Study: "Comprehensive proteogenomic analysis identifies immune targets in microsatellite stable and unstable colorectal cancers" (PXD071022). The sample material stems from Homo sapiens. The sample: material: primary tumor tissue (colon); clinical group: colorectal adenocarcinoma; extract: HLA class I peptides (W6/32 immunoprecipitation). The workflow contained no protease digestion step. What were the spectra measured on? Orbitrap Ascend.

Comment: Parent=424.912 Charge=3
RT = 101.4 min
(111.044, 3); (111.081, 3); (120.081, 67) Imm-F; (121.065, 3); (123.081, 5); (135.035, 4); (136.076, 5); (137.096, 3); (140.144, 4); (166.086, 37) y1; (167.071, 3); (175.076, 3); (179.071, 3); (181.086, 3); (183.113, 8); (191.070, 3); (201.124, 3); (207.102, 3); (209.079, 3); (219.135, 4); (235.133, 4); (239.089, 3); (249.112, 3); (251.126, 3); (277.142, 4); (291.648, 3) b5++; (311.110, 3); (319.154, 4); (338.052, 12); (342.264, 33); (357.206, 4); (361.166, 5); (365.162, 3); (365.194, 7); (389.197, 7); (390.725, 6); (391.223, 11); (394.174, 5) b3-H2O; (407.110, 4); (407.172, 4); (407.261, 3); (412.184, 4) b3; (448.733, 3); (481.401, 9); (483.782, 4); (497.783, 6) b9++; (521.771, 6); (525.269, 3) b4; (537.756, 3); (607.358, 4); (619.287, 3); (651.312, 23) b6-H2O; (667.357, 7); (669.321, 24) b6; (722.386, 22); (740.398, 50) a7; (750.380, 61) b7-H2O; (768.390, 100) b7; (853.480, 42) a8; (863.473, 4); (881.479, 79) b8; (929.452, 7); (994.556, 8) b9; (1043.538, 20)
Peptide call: HHHLGSVILIF
Estimated probability: 0.99
From protein: Serine/threonine/tyrosine-interacting-like protein 1 (STYXL1, Q9Y6J8) | Measured neutral mass: 1271.714 Da | Order not fixed by the main ion series: none